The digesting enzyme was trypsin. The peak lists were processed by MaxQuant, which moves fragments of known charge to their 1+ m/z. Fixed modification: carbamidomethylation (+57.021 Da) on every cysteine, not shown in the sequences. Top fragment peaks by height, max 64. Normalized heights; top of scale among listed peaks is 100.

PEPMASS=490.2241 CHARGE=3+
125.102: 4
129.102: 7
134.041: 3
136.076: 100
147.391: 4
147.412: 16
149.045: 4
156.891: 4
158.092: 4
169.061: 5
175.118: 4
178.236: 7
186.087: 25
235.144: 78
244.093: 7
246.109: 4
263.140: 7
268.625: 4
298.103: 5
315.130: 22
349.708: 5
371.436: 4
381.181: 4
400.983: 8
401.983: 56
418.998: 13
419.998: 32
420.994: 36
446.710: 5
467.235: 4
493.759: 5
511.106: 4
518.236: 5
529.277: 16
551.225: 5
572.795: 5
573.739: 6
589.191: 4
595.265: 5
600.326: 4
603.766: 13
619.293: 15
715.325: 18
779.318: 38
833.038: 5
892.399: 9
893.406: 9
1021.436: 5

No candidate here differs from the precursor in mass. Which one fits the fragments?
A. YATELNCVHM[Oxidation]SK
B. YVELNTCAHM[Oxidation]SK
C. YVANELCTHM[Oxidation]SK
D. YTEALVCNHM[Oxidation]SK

The answer is C. Compare the matched b and y ions: 2 for A, 4 for B, 9 for C and 2 for D.

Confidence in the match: high
Annotation: 129.10 y(1)-18, 136.08 imm(Y), 158.09 internal AN-28, 186.09 internal AN, 235.14 a(2), 244.09 internal NE, 263.14 b(2), 315.13 internal ANE, 381.18 y(3), 446.71 y(7)^2, 518.24 y(4), 603.77 y(10)^2, 619.29 y(5), 715.33 y(6)-64, 779.32 y(6), 892.40 y(7), 893.41 y(7) iso1, 1021.44 y(8)